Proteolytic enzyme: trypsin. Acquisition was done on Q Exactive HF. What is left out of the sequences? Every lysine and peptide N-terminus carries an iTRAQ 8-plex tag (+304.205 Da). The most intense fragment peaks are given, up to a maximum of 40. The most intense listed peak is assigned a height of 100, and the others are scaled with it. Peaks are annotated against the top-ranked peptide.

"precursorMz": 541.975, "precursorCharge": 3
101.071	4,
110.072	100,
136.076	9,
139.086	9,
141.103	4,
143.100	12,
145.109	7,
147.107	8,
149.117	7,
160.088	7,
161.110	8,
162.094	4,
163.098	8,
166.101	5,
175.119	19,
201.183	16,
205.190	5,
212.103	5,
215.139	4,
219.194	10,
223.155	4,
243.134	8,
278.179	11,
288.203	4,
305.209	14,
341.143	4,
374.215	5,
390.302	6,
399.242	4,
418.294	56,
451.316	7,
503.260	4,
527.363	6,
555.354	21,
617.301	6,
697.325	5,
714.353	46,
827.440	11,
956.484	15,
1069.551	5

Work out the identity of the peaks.
H immonium = 110.072, b1 = 418.294, y6 = 714.353, b2 = 555.354, y1 = 175.119, y8 = 956.484, b2²⁺ = 278.179, y7 = 827.440, internal IE = 243.134, a1 = 390.302, y5 = 617.301, a2 = 527.363, y9 = 1069.551, internal PN = 212.103, y6-NH3 = 697.325, y3 = 374.215, Q immonium = 101.071, internal IE-CO = 215.139, b4²⁺ = 399.242, internal PNE = 341.143, y4 = 503.260

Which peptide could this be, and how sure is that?
IHIELPNEQAR - 99%